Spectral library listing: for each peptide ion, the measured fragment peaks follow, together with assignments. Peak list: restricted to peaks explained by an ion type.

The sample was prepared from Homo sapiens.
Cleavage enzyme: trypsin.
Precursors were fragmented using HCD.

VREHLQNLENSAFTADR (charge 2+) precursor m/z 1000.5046
110.072/74 (imm H)
112.088/27 (imm R-NH3)
120.081/21 (imm F)
157.109/35 (y1-H2O)
158.093/85 (y1-NH3)
175.120/1000 (y1)
223.154/21 (internal HL-CO)
239.150/211 (b2-NH3)
249.100/37 (internal EH-H2O)
251.151/32 (internal HL)
256.177/83 (b2)
267.110/31 (internal EH)
273.119/26 (y2-NH3)
290.147/33 (y2)
357.226/44 (a3)
361.186/19 (y3)
380.192/20 (internal EHL)
385.221/109 (b3)
462.238/28 (y4)
505.257/37 (b4-NH3)
522.277/25 (b4)
618.341/22 (b5-NH3)
635.364/28 (b5)
680.338/68 (y6)
746.391/31 (b6-NH3)
763.422/44 (b6)
767.373/70 (y7)
864.379/24 (y8-NH3)
881.418/108 (y8)
990.545/28 (b8)
991.989/82 (precursor-NH3++)
1010.447/41 (y9)
1119.591/143 (b9)
1237.599/72 (y11)
1365.642/40 (y12)
1478.728/28 (y13)
1615.778/39 (y14)
1808.842/29 (b16-NH3)
1825.887/334 (b16)
Certainty: 99%

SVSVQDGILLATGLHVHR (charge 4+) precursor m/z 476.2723
110.072/41 (imm H)
157.134/47 (internal LA-CO)
159.114/1000 (a2)
175.120/194 (y1)
185.129/40 (internal LA)
187.109/318 (b2)
199.182/240 (internal IL-CO)
227.177/140 (internal IL)
244.094/90 (internal QD)
256.130/64 (b3-H2O)
274.141/40 (b3)
274.657/128 (y4++)
286.141/64 (internal DGI)
301.115/48 (internal QDG)
312.179/209 (y2)
315.166/45 (internal SVQ)
355.199/73 (b4-H2O)
359.710/139 (y6++)
401.231/54 (y7-H2O++)
410.234/441 (y7++)
411.247/228 (y3)
436.748/118 (y8-H2O++)
445.753/796 (y8++)
493.289/113 (y9-H2O++)
501.270/40 (b5)
502.296/709 (y9++)
548.308/308 (y4)
549.830/50 (y10-H2O++)
558.838/547 (y10++)
615.383/37 (y11++)
643.890/67 (y12++)
655.310/79 (b7-H2O)
661.393/65 (y5)
673.317/88 (b7)
692.405/39 (y13-H2O++)
701.406/86 (y13++)
718.415/259 (y6)
756.430/43 (y14-H2O++)
756.925/94 (y14-NH3++)
765.430/40 (y14++)
768.393/61 (b8-H2O)
786.404/54 (b8)
819.462/264 (y7)
890.499/429 (y8)
1003.580/118 (y9)
1116.666/37 (y10)
Certainty: 99%

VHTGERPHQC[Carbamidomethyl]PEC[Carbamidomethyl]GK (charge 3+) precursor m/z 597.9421
110.072/494 (imm H)
129.103/167 (y1-H2O)
130.086/76 (y1-NH3)
147.113/102 (y1)
186.124/29 (y2-H2O)
204.135/122 (y2)
209.140/162 (a2)
237.135/786 (b2)
239.114/55 (internal HT)
338.182/63 (b3)
346.156/28 (y3-H2O)
364.165/206 (y3)
387.133/47 (internal C[Carbamidomethyl]PE)
444.223/52 (internal TGER)
564.916/336 (y14+++)
590.259/164 (y5)
591.936/406 (precursor-H2O+++)
634.786/28 (y10++)
705.815/48 (b12-H2O++)
719.309/31 (y12-NH3++)
727.816/282 (y12++)
750.289/64 (y6)
769.335/172 (y13-H2O++)
769.834/184 (y13-NH3++)
778.341/1000 (y13++)
837.870/29 (y14-H2O++)
846.867/41 (y14++)
861.331/24 (y7-NH3)
878.351/25 (y7)
1112.461/47 (y9)
Certainty: 99%